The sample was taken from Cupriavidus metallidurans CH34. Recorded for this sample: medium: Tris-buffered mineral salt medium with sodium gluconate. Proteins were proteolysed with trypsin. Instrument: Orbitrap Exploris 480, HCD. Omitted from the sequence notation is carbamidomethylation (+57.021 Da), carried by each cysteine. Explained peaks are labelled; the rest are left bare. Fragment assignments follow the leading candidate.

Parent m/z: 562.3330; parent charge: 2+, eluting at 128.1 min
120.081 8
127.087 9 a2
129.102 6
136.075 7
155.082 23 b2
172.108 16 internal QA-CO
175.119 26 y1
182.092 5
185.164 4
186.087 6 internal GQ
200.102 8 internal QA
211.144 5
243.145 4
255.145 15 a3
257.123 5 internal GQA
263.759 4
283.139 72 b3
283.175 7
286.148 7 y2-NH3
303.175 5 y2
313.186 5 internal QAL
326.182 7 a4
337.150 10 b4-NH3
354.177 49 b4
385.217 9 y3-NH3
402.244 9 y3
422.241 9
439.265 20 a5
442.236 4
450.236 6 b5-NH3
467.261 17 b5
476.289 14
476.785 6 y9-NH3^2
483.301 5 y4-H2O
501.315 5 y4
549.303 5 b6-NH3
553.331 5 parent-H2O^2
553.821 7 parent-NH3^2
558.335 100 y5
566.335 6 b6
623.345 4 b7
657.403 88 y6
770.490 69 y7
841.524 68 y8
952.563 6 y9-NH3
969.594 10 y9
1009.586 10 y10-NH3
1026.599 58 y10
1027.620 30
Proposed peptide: PGQALVGVVQR - confident
Theoretical neutral mass: 1122.6509 Da; Mass error: +0.4 ppm; Matched intensity: 88%; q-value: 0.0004; Neutral mass: 1122.651 Da; Specificity: one end was not made by the enzyme; Order not shown by the fragments: none